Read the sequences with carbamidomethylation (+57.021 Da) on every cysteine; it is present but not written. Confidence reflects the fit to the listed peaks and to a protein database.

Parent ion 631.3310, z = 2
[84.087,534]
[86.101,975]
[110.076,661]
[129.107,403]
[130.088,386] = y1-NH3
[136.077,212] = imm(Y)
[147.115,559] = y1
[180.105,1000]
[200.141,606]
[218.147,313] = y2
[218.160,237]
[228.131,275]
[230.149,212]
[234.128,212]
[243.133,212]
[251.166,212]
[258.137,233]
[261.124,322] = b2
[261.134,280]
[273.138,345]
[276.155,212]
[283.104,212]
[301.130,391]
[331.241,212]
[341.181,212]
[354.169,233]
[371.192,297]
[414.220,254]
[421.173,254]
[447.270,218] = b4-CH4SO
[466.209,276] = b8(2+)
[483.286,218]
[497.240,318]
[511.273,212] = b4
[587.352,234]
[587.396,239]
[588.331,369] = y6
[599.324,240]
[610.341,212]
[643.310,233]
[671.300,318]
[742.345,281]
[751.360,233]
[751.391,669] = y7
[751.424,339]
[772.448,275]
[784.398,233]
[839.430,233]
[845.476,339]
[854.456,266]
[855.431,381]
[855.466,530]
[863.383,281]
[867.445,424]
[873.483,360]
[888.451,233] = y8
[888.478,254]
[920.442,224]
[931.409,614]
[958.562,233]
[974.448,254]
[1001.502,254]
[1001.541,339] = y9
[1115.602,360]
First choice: LM(+15.99)LHYAGELAK (99%)
Mods: oxidation on M2; Chemical formula: C57H92N14O16S; Precursor mass error: -4.9 ppm; Protein match: Urease subunit alpha (ureA, P14916)

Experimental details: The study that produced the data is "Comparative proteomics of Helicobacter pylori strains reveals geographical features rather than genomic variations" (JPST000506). Experimental condition: organism: Helicobacter pylori. The digestion used trypsin.